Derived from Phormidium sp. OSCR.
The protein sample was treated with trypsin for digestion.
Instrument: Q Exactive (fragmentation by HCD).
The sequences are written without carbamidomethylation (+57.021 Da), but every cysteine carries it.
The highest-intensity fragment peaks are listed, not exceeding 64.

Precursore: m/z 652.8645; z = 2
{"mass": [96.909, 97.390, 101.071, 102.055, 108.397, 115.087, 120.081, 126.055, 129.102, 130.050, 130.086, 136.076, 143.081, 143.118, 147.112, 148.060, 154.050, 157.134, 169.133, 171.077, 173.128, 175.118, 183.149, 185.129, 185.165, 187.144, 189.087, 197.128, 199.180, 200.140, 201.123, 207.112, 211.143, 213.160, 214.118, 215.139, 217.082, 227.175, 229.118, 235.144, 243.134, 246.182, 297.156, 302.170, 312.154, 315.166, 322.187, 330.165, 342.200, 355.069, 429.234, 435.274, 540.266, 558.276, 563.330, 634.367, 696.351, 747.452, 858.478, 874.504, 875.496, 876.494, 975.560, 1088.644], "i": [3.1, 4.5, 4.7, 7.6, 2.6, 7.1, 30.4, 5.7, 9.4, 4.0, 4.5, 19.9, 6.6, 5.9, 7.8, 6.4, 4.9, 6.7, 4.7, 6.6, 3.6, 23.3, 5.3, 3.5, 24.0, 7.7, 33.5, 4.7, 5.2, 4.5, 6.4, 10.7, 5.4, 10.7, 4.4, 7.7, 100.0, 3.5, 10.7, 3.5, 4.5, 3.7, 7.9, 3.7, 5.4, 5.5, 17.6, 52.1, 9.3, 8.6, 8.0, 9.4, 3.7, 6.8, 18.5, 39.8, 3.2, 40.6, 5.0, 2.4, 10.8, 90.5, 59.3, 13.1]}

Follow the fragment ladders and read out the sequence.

The precursor sits at m/z 652.8645 with charge 2+, so the neutral mass is 1303.714 Da.

We read the y series from the C-terminus, starting from water plus a proton (19.018):
y1 175.118: +156.100 = R
y2 322.187: +147.069 = F
y3 435.274: +113.087 = L/I
y4 563.330: +128.056 = Q
y5 634.367: +71.037 = A
y6 747.452: +113.085 = L/I
y7 876.494: +129.042 = E
y8 975.560: +99.066 = V
y9 1088.644: +113.084 = L/I
Step from the last y ion to MH+: 216.08 = a gap (could be D + T, or E + S, in either order)

b ions: N-terminus first, starting mass one proton (1.007):
b2 217.082: +216.075 = a gap (could be D + T, or E + S, in either order)
b3 330.165: +113.083 = L/I
b4 429.234: +99.069 = V
b5 558.276: +129.042 = E

Together the steps give [216.075 Da]LVELAQLFR, with each open stretch written as its mass. Mass does not tell L from I, so L stands for either.

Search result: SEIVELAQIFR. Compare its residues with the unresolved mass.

216.075: SE, 216.075 by calculation
Peptide mass: 1303.714 Da (calculated).

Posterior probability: 0.99
Marked peaks: 217.082 b2 | 876.494 y7 | 975.560 y8 | 330.165 b3 | 747.452 y6 | 634.367 y5 | 189.087 a2 | 120.081 immonium F | 185.165 int. IV-CO | 175.118 y1 | 563.330 y4 | 322.187 y2 | 1088.644 y9 | 213.160 int. IV | 229.118 int. VE | 435.274 y3 | 342.200 int. EIV | 429.234 b4 | 215.139 int. EI-CO | 102.055 immonium E | 558.276 b5 | 157.134 int. LA-CO | 201.123 int. VE-CO | 312.154 b3-H2O | 858.478 y7-H2O | 101.071 immonium Q | 243.134 int. EI | 540.266 b5-H2O | 302.170 a3 | 185.129 int. LA